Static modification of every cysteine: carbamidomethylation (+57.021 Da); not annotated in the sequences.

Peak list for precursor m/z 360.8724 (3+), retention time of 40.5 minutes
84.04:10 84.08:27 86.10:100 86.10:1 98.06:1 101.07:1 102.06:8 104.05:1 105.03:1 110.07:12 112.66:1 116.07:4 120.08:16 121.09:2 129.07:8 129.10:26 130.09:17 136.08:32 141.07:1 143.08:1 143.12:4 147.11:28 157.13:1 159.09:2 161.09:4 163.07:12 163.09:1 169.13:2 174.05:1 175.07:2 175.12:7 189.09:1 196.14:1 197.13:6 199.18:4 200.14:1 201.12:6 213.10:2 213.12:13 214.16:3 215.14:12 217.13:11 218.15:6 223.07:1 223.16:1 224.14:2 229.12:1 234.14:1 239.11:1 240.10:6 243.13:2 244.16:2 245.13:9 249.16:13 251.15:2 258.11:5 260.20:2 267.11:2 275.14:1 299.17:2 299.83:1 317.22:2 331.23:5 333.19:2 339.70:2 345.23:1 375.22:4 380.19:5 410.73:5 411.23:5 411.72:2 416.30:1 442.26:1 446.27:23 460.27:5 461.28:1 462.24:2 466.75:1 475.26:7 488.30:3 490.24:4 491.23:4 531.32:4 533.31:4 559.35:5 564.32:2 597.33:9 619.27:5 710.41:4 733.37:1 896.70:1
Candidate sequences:
1) LEQLHELAK, 0.99
Modified residues: none; Theoretical neutral mass: 1079.5975 Da; Error: -2.0 ppm; Share of listed intensity explained: 52%; Bonds covered: 6 of 8; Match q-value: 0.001; From protein: rDNA transcriptional regulator POL5 (POL5, P39985)
Peaks accounted for: 86.10 [immonium L/I], 147.11 [y1], 84.08 [immonium K-NH3], 129.10 [y1-H2O], 130.09 [y1-NH3], 215.14 [a2], 110.07 [immonium H], 84.04 [immonium E-H2O], 597.33 [y5], 102.06 [immonium E], 475.26 [y8-H2O++], 218.15 [y2], 201.12 [y2-NH3], 411.23 [y7-NH3++], 410.73 [y7-H2O++], 460.27 [y4], 331.23 [y3], 380.19 [internal LHE], 299.17 [y5++], 243.13 [b2], 200.14 [y2-H2O], 101.07 [immonium Q], 442.26 [y4-H2O]

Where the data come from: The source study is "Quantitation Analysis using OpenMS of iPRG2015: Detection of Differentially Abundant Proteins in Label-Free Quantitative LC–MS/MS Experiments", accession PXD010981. The sample was prepared from Saccharomyces cerevisiae. Yeast tryptic digest (200 ng) spiked with six protein digests; reduced, iodoacetamide-alkylated, trypsin digested; 110 min C18 nanoLC gradient on Easy-nLC 1000; Q Exactive DDA top-10 HCD, profile mode. Recorded for this sample: strain: S288c (ATCC 204508); material: tryptic digest of whole cells with spiked-in protein digests; spike-in mixture: sample 1. Proteolysis was carried out with trypsin. Run on Q Exactive, fragmented with HCD.